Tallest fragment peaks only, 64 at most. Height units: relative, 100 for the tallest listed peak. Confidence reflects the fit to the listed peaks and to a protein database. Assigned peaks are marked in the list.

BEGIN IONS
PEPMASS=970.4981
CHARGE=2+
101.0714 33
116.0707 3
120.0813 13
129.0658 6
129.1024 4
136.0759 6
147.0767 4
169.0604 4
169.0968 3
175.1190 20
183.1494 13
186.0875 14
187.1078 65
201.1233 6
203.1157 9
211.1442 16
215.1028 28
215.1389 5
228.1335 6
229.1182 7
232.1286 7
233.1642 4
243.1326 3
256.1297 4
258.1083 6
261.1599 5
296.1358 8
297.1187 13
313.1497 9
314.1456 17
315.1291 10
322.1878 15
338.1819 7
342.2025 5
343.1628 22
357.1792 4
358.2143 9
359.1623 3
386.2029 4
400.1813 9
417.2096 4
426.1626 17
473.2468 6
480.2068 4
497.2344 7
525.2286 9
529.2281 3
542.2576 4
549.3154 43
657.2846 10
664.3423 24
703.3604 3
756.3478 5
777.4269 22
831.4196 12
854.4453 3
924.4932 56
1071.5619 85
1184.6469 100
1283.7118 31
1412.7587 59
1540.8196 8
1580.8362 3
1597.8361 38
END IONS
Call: no peptide assigned

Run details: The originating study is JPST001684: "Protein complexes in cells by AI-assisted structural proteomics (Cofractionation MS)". The sample comes from Bacillus subtilis subsp. subtilis str. 168. Sample details: strain: 168. The proteins were cleaved with trypsin. Note that the instrument was Q Exactive.